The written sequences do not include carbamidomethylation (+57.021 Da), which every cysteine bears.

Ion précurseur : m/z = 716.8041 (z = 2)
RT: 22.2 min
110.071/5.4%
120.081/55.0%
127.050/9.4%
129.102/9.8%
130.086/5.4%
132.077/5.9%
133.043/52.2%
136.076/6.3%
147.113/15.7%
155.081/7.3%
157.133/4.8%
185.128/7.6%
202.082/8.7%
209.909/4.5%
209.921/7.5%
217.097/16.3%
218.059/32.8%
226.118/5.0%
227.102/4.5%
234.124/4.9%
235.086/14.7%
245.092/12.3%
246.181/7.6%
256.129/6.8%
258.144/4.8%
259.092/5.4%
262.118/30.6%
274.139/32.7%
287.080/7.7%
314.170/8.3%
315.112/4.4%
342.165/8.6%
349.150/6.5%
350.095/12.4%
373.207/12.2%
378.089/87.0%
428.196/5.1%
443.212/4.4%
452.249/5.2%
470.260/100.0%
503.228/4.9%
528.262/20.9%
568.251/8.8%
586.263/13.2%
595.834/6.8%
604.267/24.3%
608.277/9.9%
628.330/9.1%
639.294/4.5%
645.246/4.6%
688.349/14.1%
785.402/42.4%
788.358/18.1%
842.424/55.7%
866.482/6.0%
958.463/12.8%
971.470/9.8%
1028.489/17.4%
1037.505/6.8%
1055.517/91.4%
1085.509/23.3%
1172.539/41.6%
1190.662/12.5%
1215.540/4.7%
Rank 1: CGCPGLCGTPPEK
Probability correct: 0.99
PTMs: only the fixed ones; Elemental formula: C57H93N17O20S3; Calculated monoisotopic mass: 1431.5945 Da; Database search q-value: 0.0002; Protein match: Uncharacterized protein LOC116288635 (LOC116288635, A0A6P8H4P1); Neutral mass: 1431.594 Da
Peak assignments: 147.11: y1; 373.21: y3; 470.26: y4; 628.33: y6; 788.36: y7; 958.46: y9; 1055.52: y10; 528.26: y10^2+; 1215.54: y11; 608.28: y11^2+; 218.06: b2; 378.09: b3; 645.25: b6; 129.10: y1-18; 130.09: y1-17; 258.14: y2-18; 452.25: y4-18; 1037.51: y10-18; 133.04: a1; 350.10: a3; 155.08: int PG; 227.10: int PE; 256.13: int GTP; 315.11: int GCP; 428.20: int CPGL; 586.26: int PGLCGT

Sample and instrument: The sample analysed here came from Actinia fragacea. Experimental condition: extract: SDT buffer protein extract, trypsin digest. The protease here was trypsin. Spectra from Q Exactive HF.